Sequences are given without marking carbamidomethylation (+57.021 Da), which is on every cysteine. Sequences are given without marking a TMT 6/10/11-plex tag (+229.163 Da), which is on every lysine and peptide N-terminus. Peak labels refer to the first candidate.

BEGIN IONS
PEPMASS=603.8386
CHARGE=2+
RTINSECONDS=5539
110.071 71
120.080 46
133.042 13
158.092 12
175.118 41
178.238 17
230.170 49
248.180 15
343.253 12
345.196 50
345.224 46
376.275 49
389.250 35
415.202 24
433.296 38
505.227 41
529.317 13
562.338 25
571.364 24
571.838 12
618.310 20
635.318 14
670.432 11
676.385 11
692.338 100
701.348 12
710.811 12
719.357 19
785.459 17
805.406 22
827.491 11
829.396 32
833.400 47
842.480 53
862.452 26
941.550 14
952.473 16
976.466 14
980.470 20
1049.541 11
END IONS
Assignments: imm. F 120.08, y1-17 158.09, y1 175.12, intact tag 230.17, b1 345.20, y3 345.22, b3 529.32, b4 676.39, b6 862.45
Top hit: DLAFAN[+0.9840]GIR (confidence 0.99)
Mods: deamidation on N6 | Calculated mass: 1205.6607 Da | Precursor error: +1.6 ppm | Explained intensity: 26% | Bond coverage: 5 of 8 | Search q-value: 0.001 | Neutral mass: 1205.663 Da

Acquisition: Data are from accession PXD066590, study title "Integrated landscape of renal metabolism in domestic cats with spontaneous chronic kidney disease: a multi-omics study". Sample: Felis catus. Sample details: material: kidney cortex. Proteolytic enzyme: trypsin. Recorded on Orbitrap Fusion Lumos.